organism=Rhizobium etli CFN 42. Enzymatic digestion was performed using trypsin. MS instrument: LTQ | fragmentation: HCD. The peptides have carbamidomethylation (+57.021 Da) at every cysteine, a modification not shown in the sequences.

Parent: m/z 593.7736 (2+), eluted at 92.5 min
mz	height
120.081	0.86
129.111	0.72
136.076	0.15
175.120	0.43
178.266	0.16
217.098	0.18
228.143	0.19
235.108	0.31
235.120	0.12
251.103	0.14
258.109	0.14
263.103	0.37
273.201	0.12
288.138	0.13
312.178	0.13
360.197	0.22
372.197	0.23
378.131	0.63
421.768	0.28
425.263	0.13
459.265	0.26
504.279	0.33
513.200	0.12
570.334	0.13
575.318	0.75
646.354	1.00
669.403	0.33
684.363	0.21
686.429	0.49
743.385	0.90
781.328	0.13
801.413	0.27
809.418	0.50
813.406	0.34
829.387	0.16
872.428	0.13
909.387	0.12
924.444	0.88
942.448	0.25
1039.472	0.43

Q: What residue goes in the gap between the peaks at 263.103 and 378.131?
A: The difference is 115.028, which corresponds to aspartate (D), residue mass 115.027.

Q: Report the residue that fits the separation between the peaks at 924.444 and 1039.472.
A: Observed 115.028, residue mass 115.027, matched to aspartate (D).

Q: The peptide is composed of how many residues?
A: The peptide is 10 residues long.

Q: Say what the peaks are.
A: 175.120 = y1, 504.279 = y4, 575.318 = y5, 646.354 = y6, 809.418 = y7, 924.444 = y8, 1039.472 = y9, 263.103 = b2, 378.131 = b3, 235.108 = a2, 120.081 = Imm-F, 136.076 = Imm-Y

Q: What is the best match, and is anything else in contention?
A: FDDYAASLER, confident, 99%

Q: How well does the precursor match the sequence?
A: m/z calculated: 593.7724. Resulting error: +2.0 ppm.

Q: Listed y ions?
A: y1, y4, y5, y6, y7, y8 and y9.